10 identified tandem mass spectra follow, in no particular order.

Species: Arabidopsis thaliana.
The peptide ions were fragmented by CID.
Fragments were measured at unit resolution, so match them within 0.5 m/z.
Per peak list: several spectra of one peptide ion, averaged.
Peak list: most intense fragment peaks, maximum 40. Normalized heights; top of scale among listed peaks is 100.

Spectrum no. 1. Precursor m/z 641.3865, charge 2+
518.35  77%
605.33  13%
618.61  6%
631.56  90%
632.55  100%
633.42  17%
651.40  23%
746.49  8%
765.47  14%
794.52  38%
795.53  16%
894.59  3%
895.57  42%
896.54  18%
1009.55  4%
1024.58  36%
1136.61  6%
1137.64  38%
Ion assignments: 518.35 y4; 631.56 y5; 632.55 precursor-H2O++; 651.40 b4; 746.49 b5-H2O; 794.52 y6; 795.53 y6 13C; 895.57 y7; 896.54 y7 13C; 1024.58 y8
First choice: [iTRAQ4plex]-LETYLGGIK[iTRAQ4plex] (prob. 99%)
Cleavages seen: 5 of 8
Protein: Small ribosomal subunit protein uS2c (rps2, P56797)
Organism: Arabidopsis thaliana

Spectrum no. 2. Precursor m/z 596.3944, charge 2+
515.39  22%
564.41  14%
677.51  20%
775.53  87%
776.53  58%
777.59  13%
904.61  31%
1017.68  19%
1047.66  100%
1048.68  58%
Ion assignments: 515.39 y4; 564.41 b2; 677.51 b3; 775.53 y6; 904.61 b5; 1017.68 b6
First choice: [iTRAQ4plex]-K[iTRAQ4plex]FLVQLR (prob. 99%)
Cleavages seen: 5 of 6
Protein: ATP synthase subunit alpha, chloroplastic (atpA, P56757)
Organism: Arabidopsis thaliana

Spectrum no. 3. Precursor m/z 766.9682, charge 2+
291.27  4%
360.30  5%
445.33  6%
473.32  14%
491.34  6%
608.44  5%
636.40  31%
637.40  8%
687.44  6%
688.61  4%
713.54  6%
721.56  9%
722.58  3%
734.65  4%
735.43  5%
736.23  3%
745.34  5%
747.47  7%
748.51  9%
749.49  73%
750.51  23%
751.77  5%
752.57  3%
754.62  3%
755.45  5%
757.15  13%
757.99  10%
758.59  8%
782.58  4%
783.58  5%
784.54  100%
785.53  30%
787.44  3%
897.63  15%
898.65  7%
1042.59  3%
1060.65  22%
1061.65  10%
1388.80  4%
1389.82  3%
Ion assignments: 291.27 y1; 360.30 b3; 445.33 a4; 473.32 b4; 491.34 y3; 608.44 a5; 636.40 b5; 637.40 b5 13C; 687.44 y5; 721.56 a6; 749.49 b6; 750.51 b6 13C; 784.54 y6; 785.53 y6 13C; 897.63 y7; 898.65 y7 13C; 1042.59 b9; 1060.65 y8; 1061.65 y8 13C
First choice: [iTRAQ4plex]-GTGIYLPPVSLK[iTRAQ4plex] (prob. 99%)
Cleavages seen: 7 of 11

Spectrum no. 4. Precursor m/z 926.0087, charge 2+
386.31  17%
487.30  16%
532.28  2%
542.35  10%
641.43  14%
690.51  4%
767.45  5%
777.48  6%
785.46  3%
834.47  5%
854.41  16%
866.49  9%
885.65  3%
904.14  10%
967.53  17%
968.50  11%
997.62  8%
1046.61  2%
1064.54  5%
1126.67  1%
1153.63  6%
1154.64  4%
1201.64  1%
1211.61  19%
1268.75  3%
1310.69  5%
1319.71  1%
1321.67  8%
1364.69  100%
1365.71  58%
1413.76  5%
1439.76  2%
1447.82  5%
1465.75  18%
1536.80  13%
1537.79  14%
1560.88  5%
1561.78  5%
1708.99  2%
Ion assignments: 386.31 b3; 487.30 b4; 785.46 b7; 854.41 y6; 866.49 b8-H2O; 967.53 y7; 968.50 y7 13C; 997.62 b9; 1153.63 y9; 1154.64 y9 13C; 1364.69 y11; 1365.71 y11 13C; 1413.76 b13; 1447.82 y12-H2O; 1465.75 y12; 1536.80 y13; 1537.79 y13 13C; 1560.88 b14; 1561.78 b14 13C
First choice: [iTRAQ4plex]-AVATPNSVLSEEAFK[iTRAQ4plex] (prob. 99%)
Cleavages seen: 9 of 14
Protein: DEAD-box ATP-dependent RNA helicase 3, chloroplastic (RH3, Q8L7S8)
Organism: Arabidopsis thaliana

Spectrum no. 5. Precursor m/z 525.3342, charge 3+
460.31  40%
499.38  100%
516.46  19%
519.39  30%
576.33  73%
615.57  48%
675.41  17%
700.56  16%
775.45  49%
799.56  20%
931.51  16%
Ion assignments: 460.31 y4; 519.39 precursor-H2O+++; 615.57 b9++ or a3; 700.56 b4 or b11++; 775.45 y7; 799.56 b5; 931.51 y9
First choice: [iTRAQ4plex]-K[iTRAQ4plex]LLGVTTLDVAR (prob. 90%)
Cleavages seen: 3 of 11
Protein: Malate dehydrogenase 2, peroxisomal (PMDH2, Q9ZP05)
Organism: Arabidopsis thaliana

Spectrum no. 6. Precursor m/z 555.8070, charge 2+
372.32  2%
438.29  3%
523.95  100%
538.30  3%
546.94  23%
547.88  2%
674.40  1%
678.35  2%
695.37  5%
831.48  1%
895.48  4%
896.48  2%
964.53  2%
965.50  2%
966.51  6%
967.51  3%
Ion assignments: 438.29 y2; 546.94 precursor-H2O++; 695.37 y4; 895.48 y6; 896.48 y6 13C
First choice: [iTRAQ4plex]-ATVQEM[Oxidation]K[iTRAQ4plex] (prob. 99%)
Cleavages seen: 3 of 6
Protein: Thylakoid lumenal 29 kDa protein, chloroplastic (TL29, P82281)
Organism: Arabidopsis thaliana

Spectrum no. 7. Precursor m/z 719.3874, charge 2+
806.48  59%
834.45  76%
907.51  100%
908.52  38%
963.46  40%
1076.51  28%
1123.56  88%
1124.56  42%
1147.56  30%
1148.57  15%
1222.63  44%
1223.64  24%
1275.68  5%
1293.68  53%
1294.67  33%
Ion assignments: 806.48 y6; 834.45 b7; 907.51 y7; 908.52 y7 13C; 963.46 b8; 1076.51 b9; 1123.56 y9; 1124.56 y9 13C; 1147.56 b10; 1148.57 b10 13C; 1222.63 y10; 1223.64 y10 13C
First choice: [iTRAQ4plex]-AVSETSDELAK[iTRAQ4plex] (prob. 99%)
Cleavages seen: 8 of 10
Protein: Chlorophyll a-b binding protein CP26, chloroplastic (LHCB5, Q9XF89)
Organism: Arabidopsis thaliana

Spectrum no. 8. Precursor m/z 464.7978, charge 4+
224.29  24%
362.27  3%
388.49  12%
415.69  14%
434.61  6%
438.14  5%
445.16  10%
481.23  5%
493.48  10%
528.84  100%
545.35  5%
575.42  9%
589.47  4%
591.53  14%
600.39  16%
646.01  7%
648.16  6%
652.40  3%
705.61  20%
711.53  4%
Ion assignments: 224.29 y2++; 545.35 y3-NH3; 591.53 b8++; 600.39 b4; 648.16 b9++; 705.61 b10++
First choice: [iTRAQ4plex]-DIINVK[iTRAQ4plex]PLIDRK[iTRAQ4plex] (prob. 90%)
Cleavages seen: 4 of 11
Protein: Oxygen-evolving enhancer protein 3-1, chloroplastic (PSBQ1, Q9XFT3)
Organism: Arabidopsis thaliana

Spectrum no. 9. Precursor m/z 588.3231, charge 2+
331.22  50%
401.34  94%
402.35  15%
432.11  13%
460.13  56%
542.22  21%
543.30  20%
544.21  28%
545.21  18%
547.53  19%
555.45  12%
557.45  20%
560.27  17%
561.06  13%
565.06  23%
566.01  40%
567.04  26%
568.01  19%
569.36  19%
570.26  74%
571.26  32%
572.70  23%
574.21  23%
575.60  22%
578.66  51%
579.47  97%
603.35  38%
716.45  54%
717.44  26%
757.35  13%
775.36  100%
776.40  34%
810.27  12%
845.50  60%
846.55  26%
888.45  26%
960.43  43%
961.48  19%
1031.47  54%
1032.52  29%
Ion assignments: 331.22 b2; 401.34 y3; 402.35 y3 13C; 432.11 a3; 460.13 b3; 579.47 precursor-H2O++; 603.35 y5; 716.45 y6; 717.44 y6 13C; 757.35 b6-H2O; 775.36 b6; 776.40 b6 13C; 845.50 y7; 846.55 y7 13C; 888.45 b7; 960.43 y8; 961.48 y8 13C
First choice: [iTRAQ4plex]-ADEISN[Deamidated]IIR (prob. 99%)
Cleavages seen: 6 of 8
Protein: ATP synthase subunit alpha, chloroplastic (atpA, P56757)
Organism: Arabidopsis thaliana

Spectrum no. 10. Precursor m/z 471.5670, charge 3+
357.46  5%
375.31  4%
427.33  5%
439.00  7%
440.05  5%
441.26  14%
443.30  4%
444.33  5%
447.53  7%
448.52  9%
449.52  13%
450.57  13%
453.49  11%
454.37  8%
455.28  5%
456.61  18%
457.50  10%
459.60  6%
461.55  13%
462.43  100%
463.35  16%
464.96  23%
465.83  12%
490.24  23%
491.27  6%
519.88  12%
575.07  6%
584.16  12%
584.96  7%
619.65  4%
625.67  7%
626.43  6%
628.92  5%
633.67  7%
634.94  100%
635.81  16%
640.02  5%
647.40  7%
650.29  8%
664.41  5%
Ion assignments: 462.43 y6++; 490.24 b3; 491.27 b3 13C; 519.88 y7++; 584.16 y8++; 650.29 b4; 664.41 y4
First choice: [iTRAQ4plex]-TEDC[Carbamidomethyl]VGC[Carbamidomethyl]K[iTRAQ4plex]R (prob. 99%)
Cleavages seen: 5 of 8
Protein: Photosystem I iron-sulfur center (psaC, P62090)
Organism: Arabidopsis thaliana